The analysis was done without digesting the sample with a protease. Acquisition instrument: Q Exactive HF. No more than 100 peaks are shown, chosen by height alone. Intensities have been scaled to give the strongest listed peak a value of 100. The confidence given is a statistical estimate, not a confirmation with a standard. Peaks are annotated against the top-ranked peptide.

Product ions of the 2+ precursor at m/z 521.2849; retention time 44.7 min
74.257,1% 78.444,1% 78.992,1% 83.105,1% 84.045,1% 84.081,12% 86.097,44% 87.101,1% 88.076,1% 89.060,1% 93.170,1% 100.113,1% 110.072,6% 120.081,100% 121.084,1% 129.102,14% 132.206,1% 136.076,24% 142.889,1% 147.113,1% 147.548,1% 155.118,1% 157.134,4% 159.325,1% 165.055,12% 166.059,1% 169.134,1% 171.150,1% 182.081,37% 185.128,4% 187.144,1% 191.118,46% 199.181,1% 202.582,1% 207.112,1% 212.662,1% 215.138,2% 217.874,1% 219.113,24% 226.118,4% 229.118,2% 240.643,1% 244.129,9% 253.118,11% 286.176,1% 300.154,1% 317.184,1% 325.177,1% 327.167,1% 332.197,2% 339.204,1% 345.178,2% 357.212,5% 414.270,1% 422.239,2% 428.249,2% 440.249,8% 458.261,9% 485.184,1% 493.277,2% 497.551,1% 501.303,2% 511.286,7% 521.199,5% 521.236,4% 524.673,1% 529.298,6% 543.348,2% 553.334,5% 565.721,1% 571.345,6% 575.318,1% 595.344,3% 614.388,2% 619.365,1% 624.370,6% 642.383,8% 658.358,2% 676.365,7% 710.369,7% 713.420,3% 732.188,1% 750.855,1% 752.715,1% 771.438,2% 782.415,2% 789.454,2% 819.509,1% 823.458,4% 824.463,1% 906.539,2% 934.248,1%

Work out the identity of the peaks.
182.081 = y1 +Y, 253.118 = y2 +A, 595.344 = y5 +KTI, 710.369 = y6 +D, 823.458 = y7 +I, 219.113 = b2 +FA, 332.197 = b3 +I, 575.318 = b5 +DK, 676.365 = b6 +T, 789.454 = b7 +I, 658.358 = b6-H2O, 771.438 = b7-H2O, 191.118 = a2, 157.134 = internal-AI-CO, 185.128 = internal-AI, 187.144 = internal-TI-CO, 215.138 = internal-TI, 229.118 = internal-ID, 244.129 = internal-DK, 286.176 = internal-TIA, 300.154 = internal-AID, 327.167 = internal-DKT-H2O, 345.178 = internal-DKT, 357.212 = internal-IDK, 414.270 = internal-KTIA, 428.249 = internal-AIDK, 458.261 = internal-IDKT, 84.081 = immonium K-NH3, 86.097 = immonium L/I, 120.081 = immonium F, 136.076 = immonium Y, 87.101 = immonium L/I isotope, 121.084 = immonium F isotope, 824.463 = y7 isotope

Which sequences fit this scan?
FAIDKTIAY
Conf.: secure

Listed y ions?
y1, y2, y5, y6 and y7.

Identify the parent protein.
Sarcosine dehydrogenase, mitochondrial (SARDH, Q9UL12), residues 859 to 867.